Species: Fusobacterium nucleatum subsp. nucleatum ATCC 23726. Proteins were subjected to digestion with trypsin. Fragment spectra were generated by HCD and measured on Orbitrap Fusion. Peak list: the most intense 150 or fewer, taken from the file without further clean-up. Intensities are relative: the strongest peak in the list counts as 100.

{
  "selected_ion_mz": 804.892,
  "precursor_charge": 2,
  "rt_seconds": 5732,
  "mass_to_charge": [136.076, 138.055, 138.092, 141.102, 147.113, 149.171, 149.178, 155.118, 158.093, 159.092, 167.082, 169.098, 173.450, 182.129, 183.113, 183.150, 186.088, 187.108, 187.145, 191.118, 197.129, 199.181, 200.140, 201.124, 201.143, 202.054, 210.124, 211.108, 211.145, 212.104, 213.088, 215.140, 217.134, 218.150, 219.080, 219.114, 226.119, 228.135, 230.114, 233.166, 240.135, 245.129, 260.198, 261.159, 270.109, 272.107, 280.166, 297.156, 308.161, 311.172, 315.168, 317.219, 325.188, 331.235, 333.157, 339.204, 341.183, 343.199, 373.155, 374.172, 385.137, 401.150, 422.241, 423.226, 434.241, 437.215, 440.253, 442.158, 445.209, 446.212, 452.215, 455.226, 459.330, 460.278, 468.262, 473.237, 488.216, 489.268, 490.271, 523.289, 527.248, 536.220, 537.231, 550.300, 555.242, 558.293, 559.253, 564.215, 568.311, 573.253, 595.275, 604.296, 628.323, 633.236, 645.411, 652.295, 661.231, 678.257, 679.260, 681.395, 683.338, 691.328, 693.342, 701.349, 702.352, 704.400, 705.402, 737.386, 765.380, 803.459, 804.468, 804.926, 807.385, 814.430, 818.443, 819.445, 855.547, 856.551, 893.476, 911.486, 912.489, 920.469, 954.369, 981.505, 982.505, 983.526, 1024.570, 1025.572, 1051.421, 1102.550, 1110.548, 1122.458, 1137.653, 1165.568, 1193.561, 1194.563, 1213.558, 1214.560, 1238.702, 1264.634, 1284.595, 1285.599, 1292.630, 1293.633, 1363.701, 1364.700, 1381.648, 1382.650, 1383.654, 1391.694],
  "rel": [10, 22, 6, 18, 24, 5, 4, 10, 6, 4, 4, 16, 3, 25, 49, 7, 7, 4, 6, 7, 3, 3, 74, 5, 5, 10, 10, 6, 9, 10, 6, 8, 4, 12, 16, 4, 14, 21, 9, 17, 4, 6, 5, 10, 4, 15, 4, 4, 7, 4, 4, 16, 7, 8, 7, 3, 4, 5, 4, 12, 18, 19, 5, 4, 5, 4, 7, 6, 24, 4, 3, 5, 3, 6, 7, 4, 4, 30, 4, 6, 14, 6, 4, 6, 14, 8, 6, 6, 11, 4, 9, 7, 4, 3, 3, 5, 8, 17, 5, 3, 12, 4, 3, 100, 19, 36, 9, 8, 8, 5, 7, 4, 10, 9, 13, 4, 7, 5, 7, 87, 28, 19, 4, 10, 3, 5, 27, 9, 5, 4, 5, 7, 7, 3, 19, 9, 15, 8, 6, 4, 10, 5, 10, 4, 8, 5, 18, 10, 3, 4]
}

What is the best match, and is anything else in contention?
QVPACEYNPFEAIK [99%]

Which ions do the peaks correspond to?
y1: 147.113
y2: 260.198
y3: 331.235
y4: 460.278
y6: 704.400
y7: 818.443
y8: 981.505
y9: 1110.548
y10: 1213.558
y11: 1284.595
y12: 1381.648
y12 2+: 691.328
b2: 228.135
b3: 325.188
b2-H2O: 210.124
b2-NH3: 211.108
b3-NH3: 308.161
a2: 200.140
int PAC: 272.107
int PFE: 374.172
int PACE: 401.150
int PFEA: 445.209
int NPFE: 488.216
int PFEAI: 558.293
int PACEY: 564.215
int PACEYN: 678.257
Y immonium: 136.076
a2 13C: 201.143
int PFEA 13C: 446.212
int PACEYN 13C: 679.260
y6 13C: 705.402
y7 13C: 819.445
y8 13C: 982.505
y10 13C: 1214.560
y11 13C: 1285.599
y12 13C: 1382.650
y12 13C2: 1383.654

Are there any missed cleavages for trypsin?
It has none.

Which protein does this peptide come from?
UDP-N-acetylglucosamine 4,6-dehydratase (pseB, D5RFG3), residues 93 to 106.

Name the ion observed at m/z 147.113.
The annotation at m/z 147.113 is y1, which stands for the last residue (K), charge 1+.

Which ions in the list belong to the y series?
y1, y2, y3, y4, y6, y7, y8, y9, y10, y11 and y12.